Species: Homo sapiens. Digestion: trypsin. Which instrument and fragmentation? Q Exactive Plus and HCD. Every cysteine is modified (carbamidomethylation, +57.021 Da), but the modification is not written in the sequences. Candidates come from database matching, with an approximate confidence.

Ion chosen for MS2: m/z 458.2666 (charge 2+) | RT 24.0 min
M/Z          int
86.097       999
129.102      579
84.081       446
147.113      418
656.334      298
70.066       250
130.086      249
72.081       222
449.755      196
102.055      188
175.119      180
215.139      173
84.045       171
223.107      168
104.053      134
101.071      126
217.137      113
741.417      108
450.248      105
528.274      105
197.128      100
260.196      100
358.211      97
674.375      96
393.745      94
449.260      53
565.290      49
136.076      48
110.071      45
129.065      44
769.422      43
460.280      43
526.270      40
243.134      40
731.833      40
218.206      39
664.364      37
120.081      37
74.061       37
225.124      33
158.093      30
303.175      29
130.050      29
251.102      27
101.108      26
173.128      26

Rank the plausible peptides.
ELREQLK
Match probability: 95%

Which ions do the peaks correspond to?
86.10 imm(L/I); 129.10 y1-H2O; 84.08 imm(K-NH3); 147.11 y1; 656.33 b5; 130.09 y1-NH3; 449.76 prec-NH3 2+; 102.06 a1; 215.14 a2; 84.05 imm(E-H2O); 101.07 imm(Q); 528.27 b4; 260.20 y2; 393.75 y6 2+; 449.26 prec-H2O 2+; 769.42 b6; 243.13 b2; 225.12 b2-H2O; 101.11 imm(K)

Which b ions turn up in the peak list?
b2, b4, b5 and b6.